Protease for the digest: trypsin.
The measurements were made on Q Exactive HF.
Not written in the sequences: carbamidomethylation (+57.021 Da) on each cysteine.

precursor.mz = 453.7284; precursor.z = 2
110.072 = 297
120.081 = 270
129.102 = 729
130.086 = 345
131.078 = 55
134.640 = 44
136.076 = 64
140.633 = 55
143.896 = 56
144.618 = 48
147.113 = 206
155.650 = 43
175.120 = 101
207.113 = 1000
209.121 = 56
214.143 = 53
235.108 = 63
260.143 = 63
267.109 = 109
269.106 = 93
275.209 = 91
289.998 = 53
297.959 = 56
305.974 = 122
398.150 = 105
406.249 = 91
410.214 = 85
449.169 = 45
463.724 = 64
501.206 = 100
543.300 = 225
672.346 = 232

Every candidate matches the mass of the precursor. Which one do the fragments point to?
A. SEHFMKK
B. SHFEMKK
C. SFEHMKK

SFEHMKK, listed as C. In terms of matched b and y ions, the counts are 5 for A, 5 for B and 8 for C.

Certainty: very high
Fragment matches: a2 (207.113); y1-H2O (129.102); y1-NH3 (130.086); imm. H (110.072); imm. F (120.081); y5 (672.346); y4 (543.300); y1 (147.113); EH internal (267.109); EHM internal (398.150); b4 (501.206); HM internal (269.106); y3 (406.249); y2 (275.209); y6^2+ (410.214); MK internal (260.143); b2 (235.108)